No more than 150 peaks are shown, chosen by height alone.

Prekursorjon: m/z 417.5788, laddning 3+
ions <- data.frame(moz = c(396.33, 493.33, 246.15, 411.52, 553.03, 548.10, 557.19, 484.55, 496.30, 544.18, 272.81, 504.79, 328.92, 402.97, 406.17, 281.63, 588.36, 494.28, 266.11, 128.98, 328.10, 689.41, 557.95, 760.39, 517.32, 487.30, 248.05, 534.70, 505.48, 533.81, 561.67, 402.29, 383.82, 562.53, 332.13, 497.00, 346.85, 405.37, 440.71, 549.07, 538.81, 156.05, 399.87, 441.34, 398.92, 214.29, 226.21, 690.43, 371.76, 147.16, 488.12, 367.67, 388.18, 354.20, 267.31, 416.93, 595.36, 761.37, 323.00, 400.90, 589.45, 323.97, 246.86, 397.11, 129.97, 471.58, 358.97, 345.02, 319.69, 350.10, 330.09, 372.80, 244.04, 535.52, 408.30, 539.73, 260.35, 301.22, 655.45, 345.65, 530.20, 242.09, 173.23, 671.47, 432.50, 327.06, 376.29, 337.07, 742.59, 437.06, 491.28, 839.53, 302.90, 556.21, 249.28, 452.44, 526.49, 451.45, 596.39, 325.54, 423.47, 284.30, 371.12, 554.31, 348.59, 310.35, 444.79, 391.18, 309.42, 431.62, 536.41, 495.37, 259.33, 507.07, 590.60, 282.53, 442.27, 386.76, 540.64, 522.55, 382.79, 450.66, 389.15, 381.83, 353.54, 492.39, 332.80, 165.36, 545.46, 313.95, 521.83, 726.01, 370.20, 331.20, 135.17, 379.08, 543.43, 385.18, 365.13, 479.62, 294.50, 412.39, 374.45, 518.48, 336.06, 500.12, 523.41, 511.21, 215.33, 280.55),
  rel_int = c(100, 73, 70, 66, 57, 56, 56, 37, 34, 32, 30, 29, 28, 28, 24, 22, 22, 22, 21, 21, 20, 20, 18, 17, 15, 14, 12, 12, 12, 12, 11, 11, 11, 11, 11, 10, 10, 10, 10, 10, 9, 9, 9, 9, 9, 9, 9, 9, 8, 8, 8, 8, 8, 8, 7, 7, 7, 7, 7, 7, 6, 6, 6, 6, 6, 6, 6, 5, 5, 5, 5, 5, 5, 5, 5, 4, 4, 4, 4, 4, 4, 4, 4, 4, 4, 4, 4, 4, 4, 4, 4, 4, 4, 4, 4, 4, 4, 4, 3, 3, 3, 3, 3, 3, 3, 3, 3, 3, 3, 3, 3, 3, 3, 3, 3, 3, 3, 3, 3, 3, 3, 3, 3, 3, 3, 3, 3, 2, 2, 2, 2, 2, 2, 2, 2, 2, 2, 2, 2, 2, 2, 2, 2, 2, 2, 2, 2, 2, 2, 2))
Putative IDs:
  HKPKATAEQLK (near certain)
Elemental formula: C55H95N17O16; Share of listed intensity explained: 36%; Bonds covered: 8 of 10; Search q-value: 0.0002; Measured neutral mass: 1249.715 Da
Marked peaks: 493.33 [y9++], 246.15 [b4++], 411.52 [precursor-H2O+++], 553.03 [b10++], 557.19 [y10++], 496.30 [b9++], 272.81 [b5-H2O++], 281.63 [b5++], 588.36 [y5], 266.11 [b2], 689.41 [y6], 760.39 [y7], 517.32 [y4], 487.30 [b9-H2O++], 332.13 [b6++], 690.43 [y6 isotope], 147.16 [y1], 761.37 [y7 isotope], 589.45 [y5 isotope], 491.28 [b4], 518.48 [y4 isotope]

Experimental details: The sample material stems from Mus musculus. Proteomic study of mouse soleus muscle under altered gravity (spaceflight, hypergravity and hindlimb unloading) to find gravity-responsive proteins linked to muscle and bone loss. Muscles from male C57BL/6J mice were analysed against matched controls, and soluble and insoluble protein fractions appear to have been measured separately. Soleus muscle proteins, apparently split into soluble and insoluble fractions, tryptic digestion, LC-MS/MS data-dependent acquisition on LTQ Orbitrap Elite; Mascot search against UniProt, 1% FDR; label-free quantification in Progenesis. The sample: strain: C57BL/6J; material: soleus muscle; treatment: hypergravity. Enzyme: trypsin. Analysis was carried out on LTQ Orbitrap Elite. Fragment m/z values are accurate only to about 0.5.